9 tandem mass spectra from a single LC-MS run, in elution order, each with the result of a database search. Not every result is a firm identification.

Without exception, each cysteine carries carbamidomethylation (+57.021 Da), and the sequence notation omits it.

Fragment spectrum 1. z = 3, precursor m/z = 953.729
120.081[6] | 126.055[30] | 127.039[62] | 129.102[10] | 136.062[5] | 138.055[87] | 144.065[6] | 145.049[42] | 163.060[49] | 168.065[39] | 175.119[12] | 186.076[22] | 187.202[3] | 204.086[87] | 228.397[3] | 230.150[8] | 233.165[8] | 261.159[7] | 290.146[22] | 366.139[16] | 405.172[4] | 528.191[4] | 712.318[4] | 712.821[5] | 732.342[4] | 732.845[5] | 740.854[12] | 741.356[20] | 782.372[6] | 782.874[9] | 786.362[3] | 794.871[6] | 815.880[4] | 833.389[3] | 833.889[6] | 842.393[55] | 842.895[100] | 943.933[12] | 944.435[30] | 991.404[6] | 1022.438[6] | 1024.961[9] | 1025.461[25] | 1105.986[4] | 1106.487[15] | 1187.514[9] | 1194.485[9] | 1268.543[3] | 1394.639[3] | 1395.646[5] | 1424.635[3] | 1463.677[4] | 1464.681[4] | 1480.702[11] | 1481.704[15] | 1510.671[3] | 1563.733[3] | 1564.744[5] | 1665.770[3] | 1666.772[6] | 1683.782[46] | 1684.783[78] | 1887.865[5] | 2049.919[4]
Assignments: 175.119 y(1) +R; 290.146 y(2) +D; 405.172 y(3) +D; 991.404 y(9); 261.159 b(2) +FL; 233.165 a(2); 138.055 ox HexNAc fragment; 144.065 ox HexNAc fragment; 168.065 ox HexNAc-2H2O; 186.076 ox HexNAc-H2O; 204.086 ox HexNAc; 366.139 ox HexHexNAc; 528.191 ox Hex2HexNAc; 740.854 Y0++; 842.393 Y1++; 943.933 Y2++; 1024.961 Y3++; 1105.986 Y4++; 1480.702 Y0; 1683.782 Y1; 230.150 int. TK; 120.081 imm. F; 741.356 Y0++ isotope; 842.895 Y1++ isotope; 1481.704 Y0 isotope; 1684.783 Y1 isotope
Interpretation: FLTKGDN[Glycan:HexNAc2Hex6]NSVDDR
Confidence in the match: probable
Modifications: an N-glycan of composition HexNAc2Hex6 on N7
Formula: C113H183N21O64
Monoisotopic mass: 2858.1711 Da
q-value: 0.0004

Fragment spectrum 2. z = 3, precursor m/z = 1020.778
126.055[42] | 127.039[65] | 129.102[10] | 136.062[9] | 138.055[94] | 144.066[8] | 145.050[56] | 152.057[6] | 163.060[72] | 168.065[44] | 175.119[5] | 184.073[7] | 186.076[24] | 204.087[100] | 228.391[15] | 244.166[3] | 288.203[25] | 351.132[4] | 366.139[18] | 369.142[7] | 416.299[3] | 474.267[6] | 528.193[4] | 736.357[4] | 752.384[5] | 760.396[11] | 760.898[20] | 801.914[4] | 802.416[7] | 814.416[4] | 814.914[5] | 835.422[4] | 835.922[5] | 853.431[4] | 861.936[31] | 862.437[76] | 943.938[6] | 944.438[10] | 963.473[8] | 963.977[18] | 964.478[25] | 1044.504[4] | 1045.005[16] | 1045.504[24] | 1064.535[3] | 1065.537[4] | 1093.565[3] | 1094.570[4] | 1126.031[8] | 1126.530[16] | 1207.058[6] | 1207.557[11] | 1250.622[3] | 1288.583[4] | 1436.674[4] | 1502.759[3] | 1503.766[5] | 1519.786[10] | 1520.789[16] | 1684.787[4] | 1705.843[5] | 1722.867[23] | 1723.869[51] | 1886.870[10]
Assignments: 175.119 y(1) +R; 288.203 y(2) +L; 474.267 y(4) +AD; 736.357 y(6) +FD; 1064.535 y(9) +VTQ; 138.055 ox HexNAc fragment; 144.066 ox HexNAc fragment; 168.065 ox HexNAc-2H2O; 186.076 ox HexNAc-H2O; 204.087 ox HexNAc; 366.139 ox HexHexNAc; 528.193 ox Hex2HexNAc; 760.396 Y0++; 861.936 Y1++; 963.473 Y2++; 1044.504 Y3++; 1519.786 Y0; 1722.867 Y1; 760.898 Y0++ isotope; 1065.537 y(9) isotope; 1520.789 Y0 isotope
Interpretation: KAAAN[Glycan:HexNAc2Hex7]VTQFDADLR
Confidence in the match: probable
Modifications: an N-glycan of composition HexNAc2Hex7 on N5
Formula: C123H202N22O67
Monoisotopic mass: 3059.3076 Da
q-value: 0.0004

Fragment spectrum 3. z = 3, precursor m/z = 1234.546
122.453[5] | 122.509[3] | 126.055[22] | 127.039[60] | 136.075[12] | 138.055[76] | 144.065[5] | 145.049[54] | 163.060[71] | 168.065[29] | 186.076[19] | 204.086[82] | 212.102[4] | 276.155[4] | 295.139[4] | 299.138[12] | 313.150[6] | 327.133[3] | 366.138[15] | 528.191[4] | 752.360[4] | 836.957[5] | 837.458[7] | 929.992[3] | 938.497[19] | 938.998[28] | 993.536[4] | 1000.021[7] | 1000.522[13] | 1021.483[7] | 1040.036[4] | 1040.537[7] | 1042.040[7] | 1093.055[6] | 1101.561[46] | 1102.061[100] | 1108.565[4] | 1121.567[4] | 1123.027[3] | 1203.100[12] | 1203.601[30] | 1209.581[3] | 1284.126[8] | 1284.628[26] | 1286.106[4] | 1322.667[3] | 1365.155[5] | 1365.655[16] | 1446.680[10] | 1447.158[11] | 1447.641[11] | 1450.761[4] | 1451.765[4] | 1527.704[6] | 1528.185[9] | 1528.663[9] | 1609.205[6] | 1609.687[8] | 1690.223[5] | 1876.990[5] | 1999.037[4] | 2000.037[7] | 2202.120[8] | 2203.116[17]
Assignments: 276.155 y(2) +EK; 836.957 y(15)++; 327.133 b(2) +YY; 752.360 b(6); 993.536 b(8) +KL; 1108.565 b(9) +D; 299.138 a(2); 138.055 ox HexNAc fragment; 144.065 ox HexNAc fragment; 168.065 ox HexNAc-2H2O; 186.076 ox HexNAc-H2O; 204.086 ox HexNAc; 366.138 ox HexHexNAc; 528.191 ox Hex2HexNAc; 1000.021 Y0++; 1203.100 Y2++; 1284.126 Y3++; 1365.155 Y4++; 1999.037 Y0; 2202.120 Y1; 295.139 int. PNT-H2O; 313.150 int. PNT; 136.075 imm. Y; 837.458 y(15)++ isotope; 1000.522 Y0++ isotope; 1203.601 Y2++ isotope; 2000.037 Y0 isotope; 2203.116 Y1 isotope
Interpretation: YYPNTIKLDISN[Glycan:HexNAc2Hex8]TSIEK
Confidence in the match: probable
Modifications: an N-glycan of composition HexNAc2Hex8 on N12
Formula: C154H249N23O80
Monoisotopic mass: 3700.6123 Da
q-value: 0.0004

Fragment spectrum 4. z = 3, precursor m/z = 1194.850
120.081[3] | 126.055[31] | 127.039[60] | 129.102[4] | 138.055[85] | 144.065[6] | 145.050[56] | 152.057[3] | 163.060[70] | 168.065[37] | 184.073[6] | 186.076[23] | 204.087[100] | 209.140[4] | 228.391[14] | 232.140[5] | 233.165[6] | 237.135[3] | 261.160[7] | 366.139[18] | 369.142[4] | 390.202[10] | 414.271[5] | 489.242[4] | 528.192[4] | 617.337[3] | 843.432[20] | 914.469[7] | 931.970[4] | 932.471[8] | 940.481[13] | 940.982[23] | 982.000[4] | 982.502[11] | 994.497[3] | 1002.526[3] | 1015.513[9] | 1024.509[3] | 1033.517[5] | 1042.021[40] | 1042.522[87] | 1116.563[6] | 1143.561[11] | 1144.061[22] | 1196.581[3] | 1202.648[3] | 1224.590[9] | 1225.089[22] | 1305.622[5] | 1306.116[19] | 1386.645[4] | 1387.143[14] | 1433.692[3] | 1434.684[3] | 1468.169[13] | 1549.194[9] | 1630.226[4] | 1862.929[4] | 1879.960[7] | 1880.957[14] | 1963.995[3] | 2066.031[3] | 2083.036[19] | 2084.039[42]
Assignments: 232.140 y(2) +GR; 489.242 y(4) +QE; 617.337 y(5) +K; 843.432 y(7) +PE; 914.469 y(8) +A; 1015.513 y(9) +T; 1116.563 y(10) +T; 261.160 b(2) +IF; 390.202 b(3) +E; 233.165 a(2); 138.055 ox HexNAc fragment; 144.065 ox HexNAc fragment; 168.065 ox HexNAc-2H2O; 186.076 ox HexNAc-H2O; 204.087 ox HexNAc; 366.139 ox HexHexNAc; 528.192 ox Hex2HexNAc; 940.481 Y0++; 1042.021 Y1++; 1143.561 Y2++; 1224.590 Y3++; 1305.622 Y4++; 1386.645 Y5++; 1879.960 Y0; 2083.036 Y1; 120.081 imm. F; 940.982 Y0++ isotope; 1042.522 Y1++ isotope; 1144.061 Y2++ isotope; 1225.089 Y3++ isotope; 1880.957 Y0 isotope; 2084.039 Y1 isotope
Interpretation: IFELFN[Glycan:HexNAc2Hex8]TTAPEKQEGR
Confidence in the match: probable
Modifications: an N-glycan of composition HexNAc2Hex8 on N6
Formula: C148H236N24O77
Monoisotopic mass: 3581.5289 Da
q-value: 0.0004

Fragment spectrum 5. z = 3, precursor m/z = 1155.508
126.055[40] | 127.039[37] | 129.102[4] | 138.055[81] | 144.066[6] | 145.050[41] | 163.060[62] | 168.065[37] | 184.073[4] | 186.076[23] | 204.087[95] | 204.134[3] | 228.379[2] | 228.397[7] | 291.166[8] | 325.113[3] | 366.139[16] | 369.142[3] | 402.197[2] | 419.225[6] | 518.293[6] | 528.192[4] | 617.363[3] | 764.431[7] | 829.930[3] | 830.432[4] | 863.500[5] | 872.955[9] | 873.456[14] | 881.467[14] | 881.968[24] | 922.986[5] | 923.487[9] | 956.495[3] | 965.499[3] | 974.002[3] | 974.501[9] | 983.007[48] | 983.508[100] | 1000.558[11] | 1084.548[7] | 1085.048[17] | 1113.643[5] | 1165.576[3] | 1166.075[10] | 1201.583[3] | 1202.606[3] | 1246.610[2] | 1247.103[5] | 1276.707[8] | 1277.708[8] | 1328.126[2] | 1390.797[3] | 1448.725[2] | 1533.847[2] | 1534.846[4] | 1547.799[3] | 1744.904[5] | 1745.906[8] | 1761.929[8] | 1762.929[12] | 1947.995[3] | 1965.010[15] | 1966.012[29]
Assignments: 204.134 y(2) +GK; 291.166 y(3) +S; 419.225 y(4) +Q; 518.293 y(5) +V; 617.363 y(6) +V; 764.431 y(7) +F; 863.500 y(8) +V; 1000.558 y(9) +H; 1113.643 y(10) +L; 1276.707 y(11) +Y; 1533.847 y(14) +GSI; 129.102 y(1)-H2O; 402.197 y(4)-NH3; 138.055 ox HexNAc fragment; 144.066 ox HexNAc fragment; 168.065 ox HexNAc-2H2O; 186.076 ox HexNAc-H2O; 204.087 ox HexNAc; 366.139 ox HexHexNAc; 528.192 ox Hex2HexNAc; 881.467 Y0++; 983.007 Y1++; 1084.548 Y2++; 1165.576 Y3++; 1246.610 Y4++; 1761.929 Y0; 1965.010 Y1; 881.968 Y0++ isotope; 983.508 Y1++ isotope; 1085.048 Y2++ isotope; 1247.103 Y4++ isotope; 1277.708 y(11) isotope; 1534.846 y(14) isotope; 1762.929 Y0 isotope; 1966.012 Y1 isotope
Interpretation: NN[Glycan:HexNAc2Hex8]GSIYLHVFVVQSGK
Confidence in the match: probable
Modifications: an N-glycan of composition HexNAc2Hex8 on N2
Formula: C144H230N24O73
Monoisotopic mass: 3463.5023 Da
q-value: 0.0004

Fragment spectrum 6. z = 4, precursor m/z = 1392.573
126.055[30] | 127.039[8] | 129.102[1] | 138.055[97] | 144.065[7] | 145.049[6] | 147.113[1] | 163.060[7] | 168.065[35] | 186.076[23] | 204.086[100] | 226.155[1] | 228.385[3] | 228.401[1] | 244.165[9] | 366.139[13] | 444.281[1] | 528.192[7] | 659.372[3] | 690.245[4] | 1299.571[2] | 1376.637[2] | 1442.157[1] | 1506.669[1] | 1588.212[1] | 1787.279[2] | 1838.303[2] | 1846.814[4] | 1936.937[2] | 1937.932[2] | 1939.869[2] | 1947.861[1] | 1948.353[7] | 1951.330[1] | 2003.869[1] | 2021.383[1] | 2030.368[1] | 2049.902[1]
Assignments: none made
Interpretation: unknown

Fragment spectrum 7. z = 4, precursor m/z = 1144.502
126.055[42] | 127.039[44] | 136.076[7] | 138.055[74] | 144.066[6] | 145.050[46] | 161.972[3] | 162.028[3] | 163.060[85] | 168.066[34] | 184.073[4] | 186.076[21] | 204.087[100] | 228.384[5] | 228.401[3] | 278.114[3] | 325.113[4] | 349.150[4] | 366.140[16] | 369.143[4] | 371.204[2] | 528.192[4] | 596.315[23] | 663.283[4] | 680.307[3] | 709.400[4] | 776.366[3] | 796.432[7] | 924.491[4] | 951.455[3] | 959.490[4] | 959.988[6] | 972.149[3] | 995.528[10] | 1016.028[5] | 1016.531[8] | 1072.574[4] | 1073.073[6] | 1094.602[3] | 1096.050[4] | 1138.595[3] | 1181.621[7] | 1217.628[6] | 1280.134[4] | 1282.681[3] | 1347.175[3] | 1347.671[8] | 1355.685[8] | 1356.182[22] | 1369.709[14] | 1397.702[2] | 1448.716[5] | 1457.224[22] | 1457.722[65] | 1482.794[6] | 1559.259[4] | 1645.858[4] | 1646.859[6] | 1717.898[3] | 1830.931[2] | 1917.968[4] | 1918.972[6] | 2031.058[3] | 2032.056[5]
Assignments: 371.204 y(3) +SHK; 596.315 y(5) +PQ; 709.400 y(6) +L; 796.432 y(7) +S; 924.491 y(8) +Q; 995.528 y(9) +A; 1094.602 y(10) +V; 1181.621 y(11) +S; 1282.681 y(12) +T; 1369.709 y(13) +S; 1482.794 y(14) +I; 1645.858 y(15) +Y; 1830.931 y(17) +NA; 1917.968 y(18) +S; 959.490 y(18)++; 2031.058 y(19) +L; 1016.028 y(19)++; 1072.574 y(20)++ +I; 278.114 b(2) +YN; 349.150 b(3) +A; 680.307 b(6) +SMI; 663.283 b(6)-NH3; 776.366 b(7)-NH3; 138.055 ox HexNAc fragment; 144.066 ox HexNAc fragment; 168.066 ox HexNAc-2H2O; 186.076 ox HexNAc-H2O; 204.087 ox HexNAc; 366.140 ox HexHexNAc; 528.192 ox Hex2HexNAc; 1355.685 Y0++; 1457.224 Y1++; 136.076 imm. Y; 959.988 y(18)++ isotope; 1016.531 y(19)++ isotope; 1073.073 y(20)++ isotope; 1356.182 Y0++ isotope; 1457.722 Y1++ isotope; 1646.859 y(15) isotope; 1918.972 y(18) isotope; 2032.056 y(19) isotope
Interpretation: YN[Glycan:HexNAc2Hex9]ASMILSNAYISTSVAQSLPQSHK
Confidence in the match: probable
Modifications: an N-glycan of composition HexNAc2Hex9 on N2
Formula: C188H304N34O94S
Monoisotopic mass: 4573.9774 Da
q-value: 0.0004

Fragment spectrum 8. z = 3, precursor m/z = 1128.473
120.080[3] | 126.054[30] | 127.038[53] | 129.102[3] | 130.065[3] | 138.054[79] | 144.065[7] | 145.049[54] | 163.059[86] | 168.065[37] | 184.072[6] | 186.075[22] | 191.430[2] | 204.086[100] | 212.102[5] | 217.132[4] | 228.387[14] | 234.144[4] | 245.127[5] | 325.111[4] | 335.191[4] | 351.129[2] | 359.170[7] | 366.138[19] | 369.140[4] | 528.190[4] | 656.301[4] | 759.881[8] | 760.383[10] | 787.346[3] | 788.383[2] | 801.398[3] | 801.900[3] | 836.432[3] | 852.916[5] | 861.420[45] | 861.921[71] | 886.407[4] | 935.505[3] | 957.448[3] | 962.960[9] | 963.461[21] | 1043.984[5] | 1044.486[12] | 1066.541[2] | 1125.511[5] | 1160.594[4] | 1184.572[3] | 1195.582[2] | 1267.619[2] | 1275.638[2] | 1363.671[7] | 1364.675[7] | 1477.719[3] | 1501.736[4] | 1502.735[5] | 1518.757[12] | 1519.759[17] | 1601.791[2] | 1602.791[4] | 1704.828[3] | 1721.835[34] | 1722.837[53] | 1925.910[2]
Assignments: 234.144 y(2) +SK; 335.191 y(3) +T; 1160.594 y(11); 245.127 b(2) +FP; 359.170 b(3) +N; 656.301 b(6) +PAE; 787.346 b(7) +M; 886.407 b(8) +V; 957.448 b(9) +A; 1184.572 b(11) +NL; 129.102 y(1)-H2O; 1267.619 b(12)-H2O; 217.132 a(2); 138.054 ox HexNAc fragment; 144.065 ox HexNAc fragment; 168.065 ox HexNAc-2H2O; 186.075 ox HexNAc-H2O; 204.086 ox HexNAc; 366.138 ox HexHexNAc; 528.190 ox Hex2HexNAc; 759.881 Y0++; 861.420 Y1++; 962.960 Y2++; 1043.984 Y3++; 1518.757 Y0; 1721.835 Y1; 212.102 int. PN; 120.080 imm. F; 760.383 Y0++ isotope; 861.921 Y1++ isotope; 963.461 Y2++ isotope; 1044.486 Y3++ isotope; 1519.759 Y0 isotope; 1722.837 Y1 isotope
Interpretation: FPNPAEMVAN[Glycan:HexNAc2Hex9]LTSK
Confidence in the match: probable
Modifications: an N-glycan of composition HexNAc2Hex9 on N10
Formula: C137H223N19O76S
Monoisotopic mass: 3382.3890 Da
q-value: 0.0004

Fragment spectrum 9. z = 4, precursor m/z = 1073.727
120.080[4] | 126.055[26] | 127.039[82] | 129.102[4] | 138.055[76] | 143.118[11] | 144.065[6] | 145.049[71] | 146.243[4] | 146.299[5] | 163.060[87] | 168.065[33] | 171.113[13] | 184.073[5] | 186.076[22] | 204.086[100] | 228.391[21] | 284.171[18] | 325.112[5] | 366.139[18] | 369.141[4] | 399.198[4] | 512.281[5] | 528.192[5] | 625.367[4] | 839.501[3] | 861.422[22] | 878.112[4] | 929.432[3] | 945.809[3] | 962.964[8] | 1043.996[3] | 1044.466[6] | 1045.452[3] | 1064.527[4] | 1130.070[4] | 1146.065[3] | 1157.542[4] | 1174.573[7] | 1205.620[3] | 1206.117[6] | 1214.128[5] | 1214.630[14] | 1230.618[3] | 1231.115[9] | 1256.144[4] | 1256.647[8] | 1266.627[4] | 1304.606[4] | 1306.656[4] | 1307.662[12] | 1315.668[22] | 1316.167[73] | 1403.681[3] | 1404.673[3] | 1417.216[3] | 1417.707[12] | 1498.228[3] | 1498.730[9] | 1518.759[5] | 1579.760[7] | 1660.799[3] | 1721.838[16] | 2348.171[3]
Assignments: 284.171 y(2) +HK; 399.198 y(3) +D; 512.281 y(4) +L; 625.367 y(5) +L; 839.501 y(7) +TL; 171.113 b(2) +VA; 929.432 b(9); 1044.466 b(10) +D; 1157.542 b(11) +L; 1304.606 b(12) +F; 1403.681 b(13) +V; 129.102 y(1)-H2O; 143.118 a(2); 138.055 ox HexNAc fragment; 144.065 ox HexNAc fragment; 168.065 ox HexNAc-2H2O; 186.076 ox HexNAc-H2O; 204.086 ox HexNAc; 366.139 ox HexHexNAc; 528.192 ox Hex2HexNAc; 1214.128 Y0++; 1315.668 Y1++; 1417.216 Y2++; 1498.228 Y3++; 120.080 imm. F; 1404.673 b(13) isotope; 1498.730 Y3++ isotope
Interpretation: VALGYGACHDLFVN[Glycan:HexNAc2Hex9]ATLLLDHK
Confidence in the match: probable
Modifications: an N-glycan of composition HexNAc2Hex9 on N14
Formula: C180H287N31O86S
Monoisotopic mass: 4290.8758 Da
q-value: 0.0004

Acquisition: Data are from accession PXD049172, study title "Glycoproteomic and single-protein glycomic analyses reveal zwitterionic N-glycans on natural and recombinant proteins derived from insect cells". The study covers Spodoptera frugiperda and Trichoplusia ni. Qualitative glycoproteomic survey of the native N-glycoproteome of insect cell lines used for recombinant protein production, looking for non-human glycan features such as phosphorylcholine and glucuronic acid. Whole-cell tryptic digests were enriched for glycopeptides by ion-pairing HILIC, and individual fractions were analysed by LC-MS/MS. These runs are fractions of a single pooled Sf9 sample. Experimental condition: strain: Sf9; material: whole cell lysate; medium: IPL-41 medium without additives; time: 4 days; extract: tryptic glycopeptides, IP-HILIC enriched; fraction: IP-HILIC fraction 35. Digested with trypsin. Tandem mass spectra were obtained on Orbitrap Exploris 480.